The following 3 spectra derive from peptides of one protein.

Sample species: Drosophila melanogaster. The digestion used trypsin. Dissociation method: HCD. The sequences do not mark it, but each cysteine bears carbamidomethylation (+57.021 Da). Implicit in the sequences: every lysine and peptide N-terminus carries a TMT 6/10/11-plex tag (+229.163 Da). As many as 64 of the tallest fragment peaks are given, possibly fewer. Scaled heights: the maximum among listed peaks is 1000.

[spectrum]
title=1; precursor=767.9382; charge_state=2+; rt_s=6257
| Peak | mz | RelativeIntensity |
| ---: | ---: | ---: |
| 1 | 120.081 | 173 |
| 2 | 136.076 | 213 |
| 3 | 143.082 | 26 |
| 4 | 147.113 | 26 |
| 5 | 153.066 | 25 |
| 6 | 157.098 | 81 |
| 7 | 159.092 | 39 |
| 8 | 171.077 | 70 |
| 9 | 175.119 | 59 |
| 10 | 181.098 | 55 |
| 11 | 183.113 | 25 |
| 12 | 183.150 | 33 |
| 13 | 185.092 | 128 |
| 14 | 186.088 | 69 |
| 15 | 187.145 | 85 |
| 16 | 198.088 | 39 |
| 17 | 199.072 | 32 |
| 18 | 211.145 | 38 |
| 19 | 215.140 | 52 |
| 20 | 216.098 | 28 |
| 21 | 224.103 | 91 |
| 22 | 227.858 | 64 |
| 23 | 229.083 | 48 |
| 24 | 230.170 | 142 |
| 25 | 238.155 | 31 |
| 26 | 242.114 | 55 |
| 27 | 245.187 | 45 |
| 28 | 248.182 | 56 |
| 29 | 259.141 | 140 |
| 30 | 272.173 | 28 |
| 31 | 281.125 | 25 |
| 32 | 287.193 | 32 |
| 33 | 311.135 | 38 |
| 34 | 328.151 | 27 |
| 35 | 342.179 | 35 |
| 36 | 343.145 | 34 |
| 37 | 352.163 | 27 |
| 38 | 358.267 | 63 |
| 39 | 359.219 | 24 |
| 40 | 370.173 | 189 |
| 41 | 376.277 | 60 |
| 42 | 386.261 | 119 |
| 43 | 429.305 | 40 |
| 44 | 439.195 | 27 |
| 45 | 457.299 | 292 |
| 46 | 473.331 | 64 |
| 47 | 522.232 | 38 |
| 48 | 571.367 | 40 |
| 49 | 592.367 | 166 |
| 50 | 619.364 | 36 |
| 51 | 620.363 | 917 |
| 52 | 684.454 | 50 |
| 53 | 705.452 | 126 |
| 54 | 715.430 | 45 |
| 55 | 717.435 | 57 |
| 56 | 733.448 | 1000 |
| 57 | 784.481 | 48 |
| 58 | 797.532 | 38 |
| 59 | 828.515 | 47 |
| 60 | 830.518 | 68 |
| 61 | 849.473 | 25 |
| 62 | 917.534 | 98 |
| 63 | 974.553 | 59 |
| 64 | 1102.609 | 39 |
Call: GVAYLPSGQSTLL
Estimated probability: 0.99
Close rivals: none close
Ions assigned:
b5	733.448
b4	620.363
b3	457.299
imm Y	136.076
internal-PSGQ	370.173
a4	592.367
whole tag	230.170
internal-PS	185.092
a5	705.452
b2	386.261
b7	917.534
internal-PSG-H2O	224.103
internal-TL-CO	187.145
internal-PS-CO	157.098
internal-GQ	186.088
a2	358.267
b8	974.553
internal-PSG	242.114
internal-TL	215.140
b5-H2O	715.430
y2	245.187
a3	429.305
b9	1102.609
internal-QS-H2O	198.088
internal-LP	211.145
internal-LP-CO	183.150
b1	287.193
internal-QS	216.098

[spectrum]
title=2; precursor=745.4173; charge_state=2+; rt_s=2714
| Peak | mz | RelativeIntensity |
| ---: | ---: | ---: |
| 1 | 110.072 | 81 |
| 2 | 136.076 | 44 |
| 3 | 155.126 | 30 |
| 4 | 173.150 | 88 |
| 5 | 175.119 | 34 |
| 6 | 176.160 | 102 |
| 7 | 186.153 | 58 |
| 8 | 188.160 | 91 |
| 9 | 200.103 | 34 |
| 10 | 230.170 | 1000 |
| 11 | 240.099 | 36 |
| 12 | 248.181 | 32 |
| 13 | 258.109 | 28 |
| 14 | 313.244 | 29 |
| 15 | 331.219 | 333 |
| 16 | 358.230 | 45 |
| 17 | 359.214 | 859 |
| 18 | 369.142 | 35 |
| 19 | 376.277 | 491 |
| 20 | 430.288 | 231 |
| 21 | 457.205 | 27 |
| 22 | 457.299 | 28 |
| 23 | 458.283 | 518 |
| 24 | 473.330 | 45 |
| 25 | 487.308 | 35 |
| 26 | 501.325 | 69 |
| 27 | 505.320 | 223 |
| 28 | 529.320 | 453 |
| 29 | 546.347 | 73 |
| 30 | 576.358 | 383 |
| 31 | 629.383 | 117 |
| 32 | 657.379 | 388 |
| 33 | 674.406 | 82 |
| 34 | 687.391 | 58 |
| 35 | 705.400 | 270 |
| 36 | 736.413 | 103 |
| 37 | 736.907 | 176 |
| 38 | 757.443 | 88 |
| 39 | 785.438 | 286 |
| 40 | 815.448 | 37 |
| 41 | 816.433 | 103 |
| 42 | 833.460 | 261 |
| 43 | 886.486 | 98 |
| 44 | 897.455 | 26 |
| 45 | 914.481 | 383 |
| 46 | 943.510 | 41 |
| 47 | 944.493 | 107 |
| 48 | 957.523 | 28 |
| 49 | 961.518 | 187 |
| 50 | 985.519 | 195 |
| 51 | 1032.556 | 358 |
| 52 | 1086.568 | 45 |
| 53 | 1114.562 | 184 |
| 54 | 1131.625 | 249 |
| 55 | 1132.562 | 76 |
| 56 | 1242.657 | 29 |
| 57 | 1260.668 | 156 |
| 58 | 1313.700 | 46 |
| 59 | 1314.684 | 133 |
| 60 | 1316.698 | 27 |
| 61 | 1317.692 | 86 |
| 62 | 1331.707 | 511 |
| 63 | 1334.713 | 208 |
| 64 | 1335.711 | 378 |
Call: Q[+0.9840]VAQQEAEK
Estimated probability: 0.99
Close rivals: none close
Ions assigned:
whole tag	230.170
b1	359.214
b2	458.283
y1	376.277
b3	529.320
b4	657.379
b6	914.481
y3	576.358
y7	1032.556
a1	331.219
b5	785.438
y4	705.400
y5	833.460
y8	1131.625
a2	430.288
y2	505.320
b7	985.519
y6	961.518
b8	1114.562
parent-NH3++	736.907
a4	629.383
y6-NH3	944.493
y5-NH3	816.433
parent-H2O++	736.413
a6	886.486
a5	757.443
a3	501.325
y4-H2O	687.391
a8	1086.568
y6-H2O	943.510
y5-H2O	815.448
internal-QE-H2O	240.099
y2-H2O	487.308
internal-AQ	200.103
internal-QE	258.109
a7	957.523
internal-AQQE	457.205
b6-NH3	897.455

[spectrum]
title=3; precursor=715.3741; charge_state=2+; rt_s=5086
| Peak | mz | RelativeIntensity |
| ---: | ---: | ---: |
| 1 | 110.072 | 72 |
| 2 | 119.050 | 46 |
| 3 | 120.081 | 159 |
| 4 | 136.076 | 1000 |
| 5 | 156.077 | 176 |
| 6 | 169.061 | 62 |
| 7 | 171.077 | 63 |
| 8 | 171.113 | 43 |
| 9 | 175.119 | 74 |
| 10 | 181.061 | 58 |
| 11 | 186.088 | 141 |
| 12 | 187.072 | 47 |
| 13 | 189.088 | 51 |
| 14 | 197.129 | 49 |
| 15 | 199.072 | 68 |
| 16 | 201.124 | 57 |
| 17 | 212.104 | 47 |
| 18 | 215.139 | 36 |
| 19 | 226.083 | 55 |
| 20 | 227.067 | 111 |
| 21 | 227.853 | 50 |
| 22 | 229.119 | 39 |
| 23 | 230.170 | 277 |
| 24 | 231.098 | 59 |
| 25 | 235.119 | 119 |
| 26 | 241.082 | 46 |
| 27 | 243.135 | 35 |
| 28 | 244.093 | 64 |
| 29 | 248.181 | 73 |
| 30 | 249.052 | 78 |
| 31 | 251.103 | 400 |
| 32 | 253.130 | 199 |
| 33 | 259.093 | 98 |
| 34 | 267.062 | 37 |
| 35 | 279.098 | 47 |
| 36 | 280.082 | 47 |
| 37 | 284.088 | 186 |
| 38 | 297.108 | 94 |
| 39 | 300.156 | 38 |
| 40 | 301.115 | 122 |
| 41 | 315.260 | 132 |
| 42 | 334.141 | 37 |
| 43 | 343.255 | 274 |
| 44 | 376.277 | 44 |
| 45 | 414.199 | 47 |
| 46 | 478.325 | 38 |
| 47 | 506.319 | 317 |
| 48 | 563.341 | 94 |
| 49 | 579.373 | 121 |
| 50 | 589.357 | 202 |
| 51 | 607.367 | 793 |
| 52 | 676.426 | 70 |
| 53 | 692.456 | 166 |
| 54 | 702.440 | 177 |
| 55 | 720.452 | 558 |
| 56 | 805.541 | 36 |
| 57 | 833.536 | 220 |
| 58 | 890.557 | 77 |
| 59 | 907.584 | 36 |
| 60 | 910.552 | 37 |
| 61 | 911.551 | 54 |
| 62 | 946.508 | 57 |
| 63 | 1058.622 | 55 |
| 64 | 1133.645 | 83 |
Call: IYTILGQDYD
Estimated probability: 0.99
Close rivals: none close
Ions assigned:
imm Y	136.076
b3	607.367
b4	720.452
b2	506.319
whole tag	230.170
b1	343.255
b5	833.536
b3-H2O	589.357
b4-H2O	702.440
a4	692.456
internal-GQ	186.088
a1	315.260
internal-GQD	301.115
a3	579.373
y2	297.108
b8	1133.645
b6	890.557
internal-QD	244.093
internal-TI-H2O	197.129
y2-H2O	279.098
internal-LGQD	414.199
internal-LG	171.113
a2	478.325
internal-TI	215.139
a5	805.541

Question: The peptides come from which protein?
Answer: Prohibitin 1 (Phb1, P24156).

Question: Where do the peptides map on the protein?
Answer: IYTILGQDYD (106-115), QVAQQEAEK (187-195), GVAYLPSGQSTLL (256-268).

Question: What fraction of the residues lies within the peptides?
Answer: 32 of 276 residues (12%).